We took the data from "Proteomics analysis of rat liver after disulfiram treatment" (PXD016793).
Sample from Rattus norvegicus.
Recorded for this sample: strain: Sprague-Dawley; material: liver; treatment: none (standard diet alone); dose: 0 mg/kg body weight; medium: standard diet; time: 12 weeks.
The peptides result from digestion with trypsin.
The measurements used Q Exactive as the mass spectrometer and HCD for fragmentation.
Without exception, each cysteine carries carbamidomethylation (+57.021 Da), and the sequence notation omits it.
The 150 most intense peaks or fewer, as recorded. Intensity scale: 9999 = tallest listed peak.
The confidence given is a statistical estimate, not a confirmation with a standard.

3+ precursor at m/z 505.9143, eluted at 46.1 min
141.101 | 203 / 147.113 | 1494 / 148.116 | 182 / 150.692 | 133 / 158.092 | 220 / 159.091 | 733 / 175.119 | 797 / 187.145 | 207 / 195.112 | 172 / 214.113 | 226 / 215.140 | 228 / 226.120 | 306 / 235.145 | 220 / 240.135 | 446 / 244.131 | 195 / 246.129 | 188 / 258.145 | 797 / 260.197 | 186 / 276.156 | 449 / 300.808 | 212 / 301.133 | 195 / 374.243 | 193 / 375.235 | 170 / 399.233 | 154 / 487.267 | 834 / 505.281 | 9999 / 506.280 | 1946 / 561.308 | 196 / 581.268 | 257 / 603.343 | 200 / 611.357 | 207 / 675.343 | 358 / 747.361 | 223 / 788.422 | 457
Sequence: KEGEHM(+15.99)INWVEK
Match probability: 99%
Calculated monoisotopic mass: 1514.7188 Da; Mass error: +1.5 ppm; Backbone bonds with an ion: 7 of 11
Peak annotations: y1 = 147.113, b2 = 258.145, W immonium = 159.091, y6 = 788.422, y2 = 276.156, b2-H2O = 240.135, y5 = 675.343, b5 = 581.268, y4 = 561.308, y1+i = 148.116